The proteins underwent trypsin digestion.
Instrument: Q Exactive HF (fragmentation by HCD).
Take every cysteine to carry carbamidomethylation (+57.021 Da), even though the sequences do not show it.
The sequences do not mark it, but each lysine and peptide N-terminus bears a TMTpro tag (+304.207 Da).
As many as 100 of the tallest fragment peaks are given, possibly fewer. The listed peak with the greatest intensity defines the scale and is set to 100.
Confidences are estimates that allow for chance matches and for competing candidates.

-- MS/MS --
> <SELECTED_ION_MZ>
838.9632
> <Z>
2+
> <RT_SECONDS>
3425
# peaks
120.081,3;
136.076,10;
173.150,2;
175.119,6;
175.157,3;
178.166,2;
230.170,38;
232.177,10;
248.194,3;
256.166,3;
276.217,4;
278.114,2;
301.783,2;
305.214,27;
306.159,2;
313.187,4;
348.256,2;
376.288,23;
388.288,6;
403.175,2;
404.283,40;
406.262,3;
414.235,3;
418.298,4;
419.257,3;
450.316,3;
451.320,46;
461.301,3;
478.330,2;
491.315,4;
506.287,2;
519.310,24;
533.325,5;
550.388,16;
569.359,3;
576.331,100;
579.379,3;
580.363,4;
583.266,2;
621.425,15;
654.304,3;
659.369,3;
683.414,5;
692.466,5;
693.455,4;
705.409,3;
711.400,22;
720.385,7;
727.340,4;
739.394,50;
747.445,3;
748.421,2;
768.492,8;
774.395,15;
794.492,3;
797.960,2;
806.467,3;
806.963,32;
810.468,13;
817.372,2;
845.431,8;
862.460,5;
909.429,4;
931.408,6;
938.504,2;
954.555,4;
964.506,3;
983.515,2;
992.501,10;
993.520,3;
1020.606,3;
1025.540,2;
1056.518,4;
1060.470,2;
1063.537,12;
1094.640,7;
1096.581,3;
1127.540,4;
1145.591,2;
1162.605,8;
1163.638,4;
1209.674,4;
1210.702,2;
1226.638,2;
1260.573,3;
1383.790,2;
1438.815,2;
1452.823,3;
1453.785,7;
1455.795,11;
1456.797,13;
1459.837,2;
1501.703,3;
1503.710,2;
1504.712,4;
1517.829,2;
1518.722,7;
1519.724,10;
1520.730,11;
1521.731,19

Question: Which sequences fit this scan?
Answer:
  VDGM(ox)DAFAVK [very high]

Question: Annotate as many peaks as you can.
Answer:
451.320: y1
550.388: y2
621.425: y3
768.492: y4
954.555: y6
404.283: b1
519.310: b2
576.331: b3
909.429: b6
1127.540: b8
659.369: b4-CH4SO
774.395: b5-CH4SO
845.431: b6-CH4SO
992.501: b7-CH4SO
1063.537: b8-CH4SO
1162.605: b9-CH4SO
376.288: a1
491.315: a2
806.963: prec-CH4SO++
120.081: Imm-F
305.214: tag ion
Likely interfering peptide: NSLENYAYNMR, charge 2, m/z 839.91; its peaks: y1 175.119, y2 306.159, b2 506.287, y4 583.266, y5 654.304, b4 748.421, b5 862.460, y7 931.408, y10 1260.573, b10 1504.712